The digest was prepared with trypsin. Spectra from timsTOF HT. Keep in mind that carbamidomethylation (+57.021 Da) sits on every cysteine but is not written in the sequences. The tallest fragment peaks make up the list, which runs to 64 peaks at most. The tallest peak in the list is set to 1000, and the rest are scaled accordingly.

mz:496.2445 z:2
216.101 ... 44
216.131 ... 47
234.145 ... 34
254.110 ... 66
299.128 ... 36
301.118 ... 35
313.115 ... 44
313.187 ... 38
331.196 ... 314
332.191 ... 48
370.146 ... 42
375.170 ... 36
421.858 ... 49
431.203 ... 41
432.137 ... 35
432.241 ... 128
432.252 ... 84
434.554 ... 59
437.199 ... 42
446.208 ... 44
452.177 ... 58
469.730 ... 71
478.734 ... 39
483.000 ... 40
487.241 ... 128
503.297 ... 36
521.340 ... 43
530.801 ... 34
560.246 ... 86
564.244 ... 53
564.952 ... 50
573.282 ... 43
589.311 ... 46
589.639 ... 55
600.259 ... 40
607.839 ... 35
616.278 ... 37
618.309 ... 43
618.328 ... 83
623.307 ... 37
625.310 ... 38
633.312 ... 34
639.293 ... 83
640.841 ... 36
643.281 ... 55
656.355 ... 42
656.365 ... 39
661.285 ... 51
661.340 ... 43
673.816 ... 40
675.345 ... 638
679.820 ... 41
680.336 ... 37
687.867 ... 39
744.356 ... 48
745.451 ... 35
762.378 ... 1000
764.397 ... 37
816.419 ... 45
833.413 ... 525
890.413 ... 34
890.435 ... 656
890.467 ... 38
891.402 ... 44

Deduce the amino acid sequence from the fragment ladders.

The precursor, m/z 496.2445 with charge state 2+, has neutral mass 990.474 Da.

We read the y series from the C-terminus, starting from water plus a proton (19.018):
y2 234.145: +215.127 = tentatively K + S, order unknown
y3 331.196: +97.051 = P
y4 432.241: +101.045 = T
y5 618.328: +186.087 = W
y6 675.345: +57.017 = G
y7 762.378: +87.033 = S
y8 833.413: +71.035 = A
y9 890.435: +57.022 = G
From the final y ion to the full peptide (MH+): 101.05 = T

Sequence with mass gaps: TGASGWTP[215.127 Da].

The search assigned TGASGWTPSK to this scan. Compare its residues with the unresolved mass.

215.127 Da is SK, whose residues add up to 215.127.
The whole peptide comes to 990.477 Da, against 990.474 measured.

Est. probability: 99%
Fragment assignments: 234.145 y2+, 331.196 y3+, 432.241 y4+, 618.328 y5+, 675.345 y6+, 762.378 y7+, 833.413 y8+, 890.435 y9+, 560.246 b6+, 216.131 y2-H2O+, 313.187 y3-H2O+, 643.281 b7-H2O+, 487.241 p-H2O++